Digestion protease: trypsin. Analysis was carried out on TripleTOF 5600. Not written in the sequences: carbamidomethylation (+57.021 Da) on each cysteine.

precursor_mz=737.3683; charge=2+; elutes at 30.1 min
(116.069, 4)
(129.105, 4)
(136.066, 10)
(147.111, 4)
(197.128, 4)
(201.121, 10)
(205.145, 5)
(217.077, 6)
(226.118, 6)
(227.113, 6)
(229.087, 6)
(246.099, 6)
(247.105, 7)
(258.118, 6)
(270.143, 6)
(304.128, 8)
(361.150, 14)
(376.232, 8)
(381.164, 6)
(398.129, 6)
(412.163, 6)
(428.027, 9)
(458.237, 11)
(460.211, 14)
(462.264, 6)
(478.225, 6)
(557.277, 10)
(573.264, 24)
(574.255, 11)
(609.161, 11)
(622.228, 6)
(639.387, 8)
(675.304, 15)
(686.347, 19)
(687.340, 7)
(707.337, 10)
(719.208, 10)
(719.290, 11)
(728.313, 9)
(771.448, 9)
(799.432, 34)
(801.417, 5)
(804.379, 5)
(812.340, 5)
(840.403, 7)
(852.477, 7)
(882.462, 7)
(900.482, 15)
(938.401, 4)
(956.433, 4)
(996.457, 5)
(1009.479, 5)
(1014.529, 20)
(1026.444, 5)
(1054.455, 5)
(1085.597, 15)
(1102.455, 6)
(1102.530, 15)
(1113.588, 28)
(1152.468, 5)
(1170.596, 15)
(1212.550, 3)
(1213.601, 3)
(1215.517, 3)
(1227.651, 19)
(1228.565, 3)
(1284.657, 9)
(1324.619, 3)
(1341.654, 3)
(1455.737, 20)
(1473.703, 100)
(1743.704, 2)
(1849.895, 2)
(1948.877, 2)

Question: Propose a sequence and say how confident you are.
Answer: RSVDDLITNVGGGGGG
Certainty: very strong
Also possible: none close

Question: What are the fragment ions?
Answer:
| m/z | ion |
|---|---|
| 227.113 | b2-NH3 |
| 247.105 | y4 |
| 304.128 | y5 |
| 361.150 | y6 |
| 458.237 | b4 |
| 460.211 | y7 |
| 573.264 | b5 |
| 574.255 | y8 |
| 675.304 | y9 |
| 686.347 | b6 |
| 799.432 | b7 |
| 882.462 | b8-H2O |
| 900.482 | b8 |
| 1014.529 | b9 |
| 1085.597 | a10 |
| 1113.588 | b10 |
| 1170.596 | b11 |
| 1227.651 | b12 |
| 1284.657 | b13 |
| 1341.654 | b14 |

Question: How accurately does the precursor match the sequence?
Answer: Expected m/z 737.3682; deviation +0.1 ppm.